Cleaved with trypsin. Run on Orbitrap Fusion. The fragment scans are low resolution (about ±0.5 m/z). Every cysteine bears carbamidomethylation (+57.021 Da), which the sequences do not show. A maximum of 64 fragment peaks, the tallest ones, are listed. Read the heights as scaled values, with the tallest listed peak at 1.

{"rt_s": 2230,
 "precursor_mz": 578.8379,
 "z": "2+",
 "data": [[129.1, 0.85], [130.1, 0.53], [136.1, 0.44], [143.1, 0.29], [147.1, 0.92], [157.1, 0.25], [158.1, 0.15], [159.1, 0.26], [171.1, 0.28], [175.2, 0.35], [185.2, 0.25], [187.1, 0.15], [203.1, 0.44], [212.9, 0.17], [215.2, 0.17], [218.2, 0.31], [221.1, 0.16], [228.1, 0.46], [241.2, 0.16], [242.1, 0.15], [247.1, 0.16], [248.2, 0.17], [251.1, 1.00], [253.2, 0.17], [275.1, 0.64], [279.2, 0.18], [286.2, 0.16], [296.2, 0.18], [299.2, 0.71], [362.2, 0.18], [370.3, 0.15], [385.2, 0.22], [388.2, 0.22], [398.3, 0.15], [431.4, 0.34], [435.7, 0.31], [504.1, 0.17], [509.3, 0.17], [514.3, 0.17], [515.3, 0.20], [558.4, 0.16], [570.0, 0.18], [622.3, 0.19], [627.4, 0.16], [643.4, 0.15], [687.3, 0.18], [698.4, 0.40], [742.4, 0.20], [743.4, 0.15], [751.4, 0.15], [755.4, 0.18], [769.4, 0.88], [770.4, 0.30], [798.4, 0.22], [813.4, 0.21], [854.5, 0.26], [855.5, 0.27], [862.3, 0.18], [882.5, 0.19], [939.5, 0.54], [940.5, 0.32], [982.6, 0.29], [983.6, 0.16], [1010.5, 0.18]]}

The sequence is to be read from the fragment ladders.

The precursor's neutral mass is 1155.661 Da, given m/z 578.8379 and charge 2+.

y ions read from the C-terminal end; the starting point is water plus a proton (19.018):
y1 147.1: +128.1 = K/Q
y2 218.2: +71.1 = A
y3 275.1: +56.9 = G
y4 388.2: +113.1 = L/I
y ion 643.4: +255.2 = tentatively R + V, order unknown
MH+ - last y ion: 513.3 = a gap of unknown composition

b series, reading in from the N-terminus, initial value a proton (1.007):
b ion 385.2: +384.2 = a gap of unknown composition
b ion 514.3: +129.1 = E
b ion 627.4: +113.1 = L/I
b ion 698.4: +71.0 = A
b ion 769.4: +71.0 = A
b ion 882.5: +113.1 = L/I
b ion 939.5: +57.0 = G
b ion 1010.5: +71.0 = A
Taking water and the last b ion from MH+ leaves 128.2 = K/Q

That gives [gap 384.2]ELAALGA(K/Q); these steps do not settle the rest. I and L are not distinguished.

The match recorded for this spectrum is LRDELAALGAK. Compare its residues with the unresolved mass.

LRD accounts for the 384.2 gap (calc. 384.212).
Its calculated mass is 1155.661 Da, and the precursor gives 1155.661.

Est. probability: 0.99
Marked peaks:
147.1,y1 +K
218.2,y2 +A
275.1,y3 +G
388.2,y4 +L
643.4,y7 +LAA
385.2,b3 +LRD
514.3,b4 +E
627.4,b5 +L
698.4,b6 +A
769.4,b7 +A
882.5,b8 +L
939.5,b9 +G
1010.5,b10 +A
129.1,y1-H2O
370.3,y4-H2O
755.4,y8-NH3
253.2,b2-NH3
751.4,b7-H2O
854.5,a8
982.6,a10
570.0,p-H2O(2+)
770.4,b7 M+1
940.5,b9 M+1